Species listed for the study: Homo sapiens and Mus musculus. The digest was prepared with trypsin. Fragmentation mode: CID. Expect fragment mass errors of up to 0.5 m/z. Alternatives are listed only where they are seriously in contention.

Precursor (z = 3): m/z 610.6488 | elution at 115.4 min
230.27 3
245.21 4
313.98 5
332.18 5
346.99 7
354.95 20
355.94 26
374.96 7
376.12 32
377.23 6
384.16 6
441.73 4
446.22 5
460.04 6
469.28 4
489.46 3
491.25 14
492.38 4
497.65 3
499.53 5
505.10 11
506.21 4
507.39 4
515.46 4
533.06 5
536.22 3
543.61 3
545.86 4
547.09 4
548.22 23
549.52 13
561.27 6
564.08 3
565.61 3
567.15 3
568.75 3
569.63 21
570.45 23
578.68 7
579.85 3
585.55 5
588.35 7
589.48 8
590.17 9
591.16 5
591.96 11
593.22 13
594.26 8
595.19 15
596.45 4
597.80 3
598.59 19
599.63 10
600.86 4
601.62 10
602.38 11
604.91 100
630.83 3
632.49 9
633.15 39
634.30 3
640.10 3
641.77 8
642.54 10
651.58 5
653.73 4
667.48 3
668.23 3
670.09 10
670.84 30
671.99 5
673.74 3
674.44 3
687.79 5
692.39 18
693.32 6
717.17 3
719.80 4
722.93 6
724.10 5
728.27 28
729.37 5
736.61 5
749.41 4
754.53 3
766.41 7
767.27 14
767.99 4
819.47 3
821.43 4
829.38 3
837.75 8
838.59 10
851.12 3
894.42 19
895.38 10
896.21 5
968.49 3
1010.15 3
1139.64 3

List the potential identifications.
[TMT6plex]-FEFIQDESGGDK[TMT6plex] [0.99]

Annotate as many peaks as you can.
| m/z | ion |
|---|---|
| 376.12 | y1 |
| 491.25 | y2 |
| 548.22 | y3 |
| 692.39 | y5 |
| 821.43 | y6 |
| 589.48 | y9^2 |
| 766.41 | b4 |
| 894.42 | b5 |
| 505.10 | b6^2 |
| 569.63 | b7^2 |
| 670.09 | b10^2 |
| 728.27 | b11^2 |
| 633.15 | b9-H2O^2 |
| 604.91 | parent-H2O^3 |
| 492.38 | y2 iso1 |
| 693.32 | y5 iso1 |
| 895.38 | b5 iso1 |

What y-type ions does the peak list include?
y1, y2, y3, y5, y6 and y9.

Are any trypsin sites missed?
No missed sites.

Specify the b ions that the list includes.
b4, b5, b6, b7, b10 and b11.